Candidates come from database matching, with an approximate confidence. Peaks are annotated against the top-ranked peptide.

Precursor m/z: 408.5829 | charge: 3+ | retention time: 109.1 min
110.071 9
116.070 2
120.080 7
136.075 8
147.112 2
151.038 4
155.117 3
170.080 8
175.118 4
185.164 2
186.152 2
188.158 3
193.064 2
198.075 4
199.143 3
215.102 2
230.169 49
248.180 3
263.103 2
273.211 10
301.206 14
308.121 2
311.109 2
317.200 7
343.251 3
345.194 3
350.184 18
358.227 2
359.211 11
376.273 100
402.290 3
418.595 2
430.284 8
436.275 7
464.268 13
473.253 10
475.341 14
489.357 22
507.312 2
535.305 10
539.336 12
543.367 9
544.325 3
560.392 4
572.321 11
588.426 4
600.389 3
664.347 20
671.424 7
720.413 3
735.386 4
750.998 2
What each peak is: 376.273: y1 +K(tmt) | 489.357: y2 +L | 560.392: y3 +A | 301.206: b1 +(tmt)-A | 464.268: b2 +Y | 535.305: b3 +A | 664.347: b4 +E | 735.386: b5 +A | 543.367: y3-NH3 | 671.424: y4-H2O | 273.211: a1 | 436.275: a2 | 507.312: a3 | 136.075: immonium Y | 230.169: cleaved tag
Proposed sequence: (tmt)-AYAEALK(tmt)
Est. probability: 99%
Could also be: none close
PTMs: a TMT 6/10/11-plex tag on the N-terminus and a TMT 6/10/11-plex tag on K7
Elemental formula: C51[13C]8H96N10[15N]2O15
Error: -4.8 ppm
Neutral mass: 1222.727 Da

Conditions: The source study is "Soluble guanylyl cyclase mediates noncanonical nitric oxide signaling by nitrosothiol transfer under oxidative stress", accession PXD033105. The study's record names Mus musculus and Rattus norvegicus. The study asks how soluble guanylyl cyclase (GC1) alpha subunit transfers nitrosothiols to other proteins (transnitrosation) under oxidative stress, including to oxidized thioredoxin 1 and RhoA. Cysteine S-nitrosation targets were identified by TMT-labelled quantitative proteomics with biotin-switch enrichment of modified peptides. The enzyme used for digestion was trypsin. Mass spectrometer used: Q Exactive HF.